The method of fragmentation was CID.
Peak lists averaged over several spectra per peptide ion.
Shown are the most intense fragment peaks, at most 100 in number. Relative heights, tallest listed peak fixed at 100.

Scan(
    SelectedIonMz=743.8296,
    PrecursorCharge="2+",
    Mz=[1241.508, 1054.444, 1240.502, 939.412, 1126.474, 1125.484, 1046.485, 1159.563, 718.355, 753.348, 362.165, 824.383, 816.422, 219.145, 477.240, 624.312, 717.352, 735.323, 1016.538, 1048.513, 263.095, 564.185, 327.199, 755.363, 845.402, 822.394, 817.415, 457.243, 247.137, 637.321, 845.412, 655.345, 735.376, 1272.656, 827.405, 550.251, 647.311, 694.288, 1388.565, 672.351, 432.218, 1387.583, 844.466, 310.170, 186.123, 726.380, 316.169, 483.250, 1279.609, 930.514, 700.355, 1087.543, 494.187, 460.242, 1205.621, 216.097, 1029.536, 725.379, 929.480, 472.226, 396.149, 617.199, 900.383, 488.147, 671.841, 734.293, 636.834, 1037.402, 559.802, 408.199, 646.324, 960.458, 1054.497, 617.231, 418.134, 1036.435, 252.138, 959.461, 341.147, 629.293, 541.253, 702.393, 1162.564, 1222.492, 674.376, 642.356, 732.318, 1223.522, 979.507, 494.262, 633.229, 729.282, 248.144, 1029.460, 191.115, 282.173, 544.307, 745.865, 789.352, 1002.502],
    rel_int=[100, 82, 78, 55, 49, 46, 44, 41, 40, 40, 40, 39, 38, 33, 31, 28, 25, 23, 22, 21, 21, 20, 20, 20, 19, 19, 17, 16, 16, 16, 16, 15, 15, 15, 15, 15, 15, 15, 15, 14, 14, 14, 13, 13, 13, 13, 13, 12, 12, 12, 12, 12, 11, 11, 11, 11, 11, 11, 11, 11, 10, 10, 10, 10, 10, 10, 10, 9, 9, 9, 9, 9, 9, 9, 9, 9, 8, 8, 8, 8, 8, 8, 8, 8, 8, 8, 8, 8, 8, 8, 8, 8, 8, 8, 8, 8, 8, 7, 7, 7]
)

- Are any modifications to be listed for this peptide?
  Yes, namely carbamidomethylation on C10.

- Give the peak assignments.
  477.240 y4, 624.312 y5, 753.348 y6, 824.383 y7, 939.412 y8, 1054.444 y9, 1125.484 y10, 1240.502 y11, 1387.583 y12, 694.288 y12(2+), 247.137 b2, 362.165 b3, 734.293 b7, 1036.435 y9-18, 1037.402 y9-17, 1222.492 y11-18, 219.145 a2, 735.323 p-17(2+), 1126.474 y10 M+1, 1241.508 y11 M+1, 1388.565 y12 M+1

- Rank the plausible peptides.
  VFDADDAEFC(+57.02)GLK
Match probability: 99%

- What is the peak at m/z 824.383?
  Ion: y7. m/z: 824.383. Corresponds to the last 7 residues (AEFCGLK), charge 1+.

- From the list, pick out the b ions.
  b2, b3 and b7.

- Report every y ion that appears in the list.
  y4, y5, y6, y7, y8, y9, y10, y11 and y12.